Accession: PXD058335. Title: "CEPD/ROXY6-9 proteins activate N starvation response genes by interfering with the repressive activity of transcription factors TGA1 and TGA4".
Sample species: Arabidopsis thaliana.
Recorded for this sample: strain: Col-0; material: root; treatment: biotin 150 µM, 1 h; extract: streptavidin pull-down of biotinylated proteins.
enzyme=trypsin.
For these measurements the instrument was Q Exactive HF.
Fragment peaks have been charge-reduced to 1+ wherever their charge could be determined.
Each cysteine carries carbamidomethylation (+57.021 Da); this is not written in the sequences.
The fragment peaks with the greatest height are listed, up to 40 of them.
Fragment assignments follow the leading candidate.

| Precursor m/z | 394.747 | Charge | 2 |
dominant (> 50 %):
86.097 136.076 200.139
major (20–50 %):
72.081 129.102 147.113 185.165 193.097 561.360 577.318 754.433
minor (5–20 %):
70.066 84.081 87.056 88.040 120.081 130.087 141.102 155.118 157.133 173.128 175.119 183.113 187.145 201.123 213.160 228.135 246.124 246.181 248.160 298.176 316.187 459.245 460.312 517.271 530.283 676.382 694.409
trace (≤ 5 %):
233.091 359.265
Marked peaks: 147.11 [y1], 246.18 [y2], 359.27 [y3], 460.31 [y4], 561.36 [y5], 228.14 [b2], 129.10 [y1-18], 130.09 [y1-17], 87.06 [a1], 200.14 [a2], 185.17 [internal LV-28], 213.16 [internal LV], 298.18 [internal ITT-18], 316.19 [internal ITT], 72.08 [imm V], 84.08 [imm K-17], 86.10 [imm L/I]
Rank 1: NITTLVK
Posterior probability: 0.99
Other possibilities: n/a
Mods: none | Intensity explained: 56% | Cleavages seen: 5 of 6 | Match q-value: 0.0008 | Protein match: Sucrose-phosphate synthase 1 (SPS1, Q94BT0) | Location: 490-496 | Taxon: Arabidopsis thaliana | Stretches of unproven order: N1-I2